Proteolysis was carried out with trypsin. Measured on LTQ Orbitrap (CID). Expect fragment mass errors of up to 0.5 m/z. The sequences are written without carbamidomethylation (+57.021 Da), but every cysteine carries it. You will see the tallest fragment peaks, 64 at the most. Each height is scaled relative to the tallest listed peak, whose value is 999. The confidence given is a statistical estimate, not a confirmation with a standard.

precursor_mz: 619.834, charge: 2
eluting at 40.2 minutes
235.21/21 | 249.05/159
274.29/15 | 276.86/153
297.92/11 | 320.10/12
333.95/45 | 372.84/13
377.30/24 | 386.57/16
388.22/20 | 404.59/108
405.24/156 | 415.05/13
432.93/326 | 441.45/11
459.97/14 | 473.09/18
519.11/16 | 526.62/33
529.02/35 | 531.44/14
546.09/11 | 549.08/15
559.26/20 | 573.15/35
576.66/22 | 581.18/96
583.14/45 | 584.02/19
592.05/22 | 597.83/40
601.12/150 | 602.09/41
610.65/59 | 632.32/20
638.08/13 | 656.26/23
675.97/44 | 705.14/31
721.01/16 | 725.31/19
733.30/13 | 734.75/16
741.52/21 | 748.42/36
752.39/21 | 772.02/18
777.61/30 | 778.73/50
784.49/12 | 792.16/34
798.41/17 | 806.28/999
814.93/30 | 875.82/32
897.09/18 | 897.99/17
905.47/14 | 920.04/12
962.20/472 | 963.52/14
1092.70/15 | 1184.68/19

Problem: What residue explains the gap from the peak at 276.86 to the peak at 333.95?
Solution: The difference is 57.09, which corresponds to glycine (G), residue mass 57.02.

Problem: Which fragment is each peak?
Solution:
y7 806.28
y9 +GV 962.20
b2 +YI 276.86
b3 +G 333.95
b4 +V 432.93
b7 +PYV 792.16
y5-NH3 529.02
a2 249.05
a4 405.24
prec-H2O++ 610.65

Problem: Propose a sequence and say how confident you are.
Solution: YIGVPYVWGGK
Estimated probability: 98%

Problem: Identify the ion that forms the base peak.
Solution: At m/z 806.28: y7, corresponding to the last 7 residues (PYVWGGK), charge 1+.

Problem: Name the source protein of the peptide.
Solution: Peptidoglycan hydrolase CwlO-like protein (C8U37_10364, A0A2T5IPG4), residues 334 to 344.

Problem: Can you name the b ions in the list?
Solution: b2, b3, b4 and b7.

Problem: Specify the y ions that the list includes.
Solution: y7 and y9.